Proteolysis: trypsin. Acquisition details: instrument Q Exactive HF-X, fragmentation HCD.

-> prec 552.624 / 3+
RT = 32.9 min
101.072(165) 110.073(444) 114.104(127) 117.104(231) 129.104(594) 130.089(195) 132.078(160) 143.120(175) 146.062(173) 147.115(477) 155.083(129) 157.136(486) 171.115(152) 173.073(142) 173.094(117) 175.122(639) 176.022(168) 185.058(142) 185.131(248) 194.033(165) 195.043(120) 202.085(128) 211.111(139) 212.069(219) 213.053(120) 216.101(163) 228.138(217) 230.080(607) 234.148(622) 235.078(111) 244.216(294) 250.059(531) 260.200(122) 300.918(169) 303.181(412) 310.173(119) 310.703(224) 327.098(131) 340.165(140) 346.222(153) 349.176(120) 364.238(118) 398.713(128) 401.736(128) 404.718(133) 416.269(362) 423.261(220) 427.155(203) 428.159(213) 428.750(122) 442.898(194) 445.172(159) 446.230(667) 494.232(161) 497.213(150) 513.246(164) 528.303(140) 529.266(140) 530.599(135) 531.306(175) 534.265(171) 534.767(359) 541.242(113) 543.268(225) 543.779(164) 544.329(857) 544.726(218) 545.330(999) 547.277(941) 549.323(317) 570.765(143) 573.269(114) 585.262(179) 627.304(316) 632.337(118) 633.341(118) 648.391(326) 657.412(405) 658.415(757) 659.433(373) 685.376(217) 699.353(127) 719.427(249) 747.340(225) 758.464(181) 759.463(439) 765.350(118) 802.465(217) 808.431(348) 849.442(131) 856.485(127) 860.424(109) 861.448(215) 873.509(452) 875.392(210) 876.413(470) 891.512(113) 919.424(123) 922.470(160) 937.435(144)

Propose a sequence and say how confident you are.
1. LLHGQVATAW(+31.99)TPDSK: 90%

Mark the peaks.
ion	m/z
y5	547.277
y4	446.230
y2	234.148
y1-H2O	129.104
y1	147.115
b9-H2O	873.509
immonium H	110.073
b6	648.391
b5	549.323
b7	719.427
y6-H2O	747.340
b8-H2O	802.465
y1-NH3	130.089
b5-H2O	531.306
immonium Q	101.072
y8	937.435
y5-H2O	529.266
b8-H2O 2+	401.736
y8-H2O	919.424
y3	349.176
y6	765.350
b3	364.238
b9	891.512

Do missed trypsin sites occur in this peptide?
Count: 0.